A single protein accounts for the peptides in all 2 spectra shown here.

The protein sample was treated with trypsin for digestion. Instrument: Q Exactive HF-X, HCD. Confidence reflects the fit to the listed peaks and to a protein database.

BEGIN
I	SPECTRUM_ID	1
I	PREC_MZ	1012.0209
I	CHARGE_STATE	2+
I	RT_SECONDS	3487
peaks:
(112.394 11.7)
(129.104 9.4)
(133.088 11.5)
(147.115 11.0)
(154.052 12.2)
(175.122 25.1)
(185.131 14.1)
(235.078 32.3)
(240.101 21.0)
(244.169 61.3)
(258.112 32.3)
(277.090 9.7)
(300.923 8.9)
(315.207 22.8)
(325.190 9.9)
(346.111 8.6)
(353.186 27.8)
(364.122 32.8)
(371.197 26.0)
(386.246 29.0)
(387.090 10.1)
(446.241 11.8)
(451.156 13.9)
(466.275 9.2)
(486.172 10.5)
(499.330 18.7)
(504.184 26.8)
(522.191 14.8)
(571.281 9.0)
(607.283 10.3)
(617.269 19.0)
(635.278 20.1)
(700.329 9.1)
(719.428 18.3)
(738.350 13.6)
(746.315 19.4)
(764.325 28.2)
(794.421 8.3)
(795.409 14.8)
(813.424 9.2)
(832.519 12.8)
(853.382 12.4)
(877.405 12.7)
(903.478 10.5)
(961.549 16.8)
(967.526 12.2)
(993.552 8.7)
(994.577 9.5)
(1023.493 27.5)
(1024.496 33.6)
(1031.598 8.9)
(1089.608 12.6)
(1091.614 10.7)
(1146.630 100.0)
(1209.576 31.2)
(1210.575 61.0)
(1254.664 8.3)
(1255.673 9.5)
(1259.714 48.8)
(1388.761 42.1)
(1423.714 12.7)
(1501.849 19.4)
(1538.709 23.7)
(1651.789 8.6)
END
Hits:
1. SM(+15.99)ESALEIGQELGYIAAPK, confident
Fragment ions: 147.12 y_1, 244.17 y_2, 315.21 y_3, 386.25 y_4, 499.33 y_5, 961.55 y_9, 1089.61 y_10, 1146.63 y_11, 1259.71 y_12, 1388.76 y_13, 1501.85 y_14, 235.08 b_2, 364.12 b_3, 451.16 b_4, 522.19 b_5, 635.28 b_6, 764.33 b_7, 877.41 b_8, 129.10 y_1-H2O, 346.11 b_3-H2O, 504.18 b_5-H2O, 571.28 b_6-CH4SO, 617.27 b_6-H2O, 700.33 b_7-CH4SO, 746.32 b_7-H2O, 607.28 a_6, 185.13 AL internal, 240.10 QE-H2O internal, 258.11 QE internal, 277.09 M(+15.99)E internal, 353.19 QEL-H2O internal, 371.20 QEL internal

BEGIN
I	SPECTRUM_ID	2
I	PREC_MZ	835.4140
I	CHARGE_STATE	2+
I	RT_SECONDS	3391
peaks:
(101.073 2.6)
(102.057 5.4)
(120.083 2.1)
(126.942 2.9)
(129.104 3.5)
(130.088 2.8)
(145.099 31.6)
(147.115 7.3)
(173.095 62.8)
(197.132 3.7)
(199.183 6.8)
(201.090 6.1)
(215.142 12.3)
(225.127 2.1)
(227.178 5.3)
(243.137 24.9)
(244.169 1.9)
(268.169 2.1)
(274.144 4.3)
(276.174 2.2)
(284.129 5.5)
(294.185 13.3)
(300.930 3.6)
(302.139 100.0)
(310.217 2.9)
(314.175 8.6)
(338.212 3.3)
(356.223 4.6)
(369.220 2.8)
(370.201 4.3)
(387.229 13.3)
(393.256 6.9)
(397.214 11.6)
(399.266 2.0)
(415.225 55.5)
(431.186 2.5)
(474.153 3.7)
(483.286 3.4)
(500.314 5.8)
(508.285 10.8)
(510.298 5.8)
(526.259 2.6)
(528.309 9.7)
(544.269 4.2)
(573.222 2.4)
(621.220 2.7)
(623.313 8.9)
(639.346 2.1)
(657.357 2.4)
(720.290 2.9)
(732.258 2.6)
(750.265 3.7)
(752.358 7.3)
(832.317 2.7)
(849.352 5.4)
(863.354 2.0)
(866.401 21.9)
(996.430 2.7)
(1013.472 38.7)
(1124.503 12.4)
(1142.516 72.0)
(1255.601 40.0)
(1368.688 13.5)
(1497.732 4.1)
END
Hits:
1. TAELIEFNEDDVFK, confident
Fragment ions: 147.12 y_1, 294.19 y_2, 393.26 y_3, 508.29 y_4, 623.31 y_5, 752.36 y_6, 866.40 y_7, 1013.47 y_8, 1142.52 y_9, 1255.60 y_10, 1368.69 y_11, 1497.73 y_12, 173.10 b_2, 302.14 b_3, 415.23 b_4, 528.31 b_5, 657.36 b_6, 129.10 y_1-H2O, 130.09 y_1-NH3, 276.17 y_2-H2O, 1124.50 y_9-H2O, 284.13 b_3-H2O, 397.21 b_4-H2O, 510.30 b_5-H2O, 639.35 b_6-H2O, 145.10 a_2, 274.14 a_3, 387.23 a_4, 500.31 a_5, 199.18 LI-CO internal, 201.09 AE internal, 215.14 EL-CO internal, 225.13 EL-H2O internal, 227.18 LI internal, 243.14 EL internal, 314.18 AEL internal, 338.21 ELI-H2O internal, 356.22 ELI internal, 474.15 NEDD internal, 102.06 immonium E, 120.08 immonium F

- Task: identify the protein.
  Ribonuclease J (rnjA, A0A1D2KE14, Brochothrix thermosphacta).

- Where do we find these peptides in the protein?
  TAELIEFNEDDVFK (116-129), SMESALEIGQELGYIAAPK (258-276).

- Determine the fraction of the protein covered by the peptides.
  The peptides include 33 of the 558 residues of the protein (6%).